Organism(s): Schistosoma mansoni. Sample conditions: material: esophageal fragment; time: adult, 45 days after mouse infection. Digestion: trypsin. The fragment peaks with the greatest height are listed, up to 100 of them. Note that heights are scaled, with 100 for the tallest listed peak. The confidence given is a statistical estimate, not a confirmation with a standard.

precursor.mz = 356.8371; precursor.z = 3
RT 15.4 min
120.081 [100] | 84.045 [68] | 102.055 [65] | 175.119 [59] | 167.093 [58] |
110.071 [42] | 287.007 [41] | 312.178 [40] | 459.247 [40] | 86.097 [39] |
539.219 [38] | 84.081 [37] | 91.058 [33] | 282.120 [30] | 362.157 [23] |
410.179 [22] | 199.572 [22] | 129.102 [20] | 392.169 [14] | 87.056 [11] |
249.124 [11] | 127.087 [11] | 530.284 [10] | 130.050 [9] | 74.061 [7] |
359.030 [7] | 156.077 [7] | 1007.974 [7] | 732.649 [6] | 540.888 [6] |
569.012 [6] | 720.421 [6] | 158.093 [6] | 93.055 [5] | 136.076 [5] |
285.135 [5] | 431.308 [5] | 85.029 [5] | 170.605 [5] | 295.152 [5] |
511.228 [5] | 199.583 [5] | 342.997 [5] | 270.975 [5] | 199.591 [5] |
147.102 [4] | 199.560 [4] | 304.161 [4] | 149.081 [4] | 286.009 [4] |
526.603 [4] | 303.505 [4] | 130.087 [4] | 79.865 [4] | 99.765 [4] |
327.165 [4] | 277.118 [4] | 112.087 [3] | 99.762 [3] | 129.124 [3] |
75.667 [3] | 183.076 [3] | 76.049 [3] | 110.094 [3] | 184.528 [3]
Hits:
* H[+57.0215]SQEAFHR, possible
* [+57.0215]-HSQEAFHR, unlikely
Precursor neutral mass: 1067.489 Da
Ions assigned for the leading candidate: 175.12 [y1]; 312.18 [y2]; 459.25 [y3]; 530.28 [y4]; 282.12 [b2]; 410.18 [b3]; 539.22 [b4]; 158.09 [y1-17]; 295.15 [y2-17]; 392.17 [b3-18]; 167.09 [a1]; 511.23 [a4]; 285.14 [internal FH]; 84.05 [immonium E-18]; 102.06 [immonium E]; 110.07 [immonium H]; 112.09 [immonium R-17]; 120.08 [immonium F]